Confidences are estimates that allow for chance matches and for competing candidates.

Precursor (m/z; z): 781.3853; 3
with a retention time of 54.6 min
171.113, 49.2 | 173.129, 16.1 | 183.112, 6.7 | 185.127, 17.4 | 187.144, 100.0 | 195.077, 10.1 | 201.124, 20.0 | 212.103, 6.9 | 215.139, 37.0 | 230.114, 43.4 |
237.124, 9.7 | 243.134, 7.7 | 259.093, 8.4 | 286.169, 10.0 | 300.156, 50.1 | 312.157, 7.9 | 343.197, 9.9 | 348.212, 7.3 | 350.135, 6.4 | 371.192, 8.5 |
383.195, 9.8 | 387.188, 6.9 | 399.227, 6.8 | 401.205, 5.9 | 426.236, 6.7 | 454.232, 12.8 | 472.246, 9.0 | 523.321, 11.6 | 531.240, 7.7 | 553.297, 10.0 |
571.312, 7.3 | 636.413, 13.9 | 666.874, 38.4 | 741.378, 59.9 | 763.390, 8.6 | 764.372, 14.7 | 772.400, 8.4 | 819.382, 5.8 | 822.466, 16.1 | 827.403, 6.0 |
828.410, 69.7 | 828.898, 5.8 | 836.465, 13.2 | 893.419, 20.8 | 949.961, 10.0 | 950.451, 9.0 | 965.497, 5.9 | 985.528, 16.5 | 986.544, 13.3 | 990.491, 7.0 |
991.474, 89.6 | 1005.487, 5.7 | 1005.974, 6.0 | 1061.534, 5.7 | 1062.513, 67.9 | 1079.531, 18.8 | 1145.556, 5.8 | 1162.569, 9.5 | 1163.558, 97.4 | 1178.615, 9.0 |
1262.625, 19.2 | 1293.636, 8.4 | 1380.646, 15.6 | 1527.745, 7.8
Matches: {"TITQIEEFSDVNEGEK(+8.01)EVMK(+8.01)": 0.99}
PTMs: a heavy SILAC label on K16 and a heavy SILAC label on K20 | Chemical formula: C87[13C]12H160N20[15N]4O38S | Calculated mass: 2341.1330 Da | Mass error: +0.5 ppm | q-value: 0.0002 | Source protein: Polycomb protein SUZ12 (SUZ12, Q15022) | Location: 596-615 | Precursor neutral mass: 2341.134 Da | Order not shown by the fragments: T1-I2, T3-Q4, F8-S9, G14-V18, M19-K20
Marked peaks:
m/z 187.144: a2
m/z 215.139: b2
m/z 286.169: y2
m/z 343.197: int(ITQ)
m/z 350.135: int(FSD)
m/z 371.192: int(QIE)
m/z 426.236: b4-H2O
m/z 472.246: int(TQIE)
m/z 764.372: y13^2+
m/z 828.898: y14^2+
m/z 836.465: y7
m/z 893.419: y15^2+
m/z 949.961: y16^2+
m/z 965.497: y8
m/z 1005.487: y17-NH3^2+
m/z 1061.534: y9-H2O
m/z 1062.513: y9-NH3
m/z 1079.531: y9
m/z 1178.615: y10
m/z 1293.636: y11
m/z 1527.745: y13

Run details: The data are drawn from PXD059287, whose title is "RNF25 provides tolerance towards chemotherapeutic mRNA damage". The analysed material came from Homo sapiens. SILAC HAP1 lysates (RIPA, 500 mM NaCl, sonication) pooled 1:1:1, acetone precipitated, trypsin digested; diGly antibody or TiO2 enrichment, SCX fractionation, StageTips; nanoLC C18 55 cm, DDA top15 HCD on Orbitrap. Experimental condition: strain: HAP1; material: cells; dose: 5 µM; time: 4 hours; extract: diGly (ubiquitin remnant) peptide enrichment. The sample was digested using trypsin. Spectra from Q Exactive Plus, fragmentation method HCD.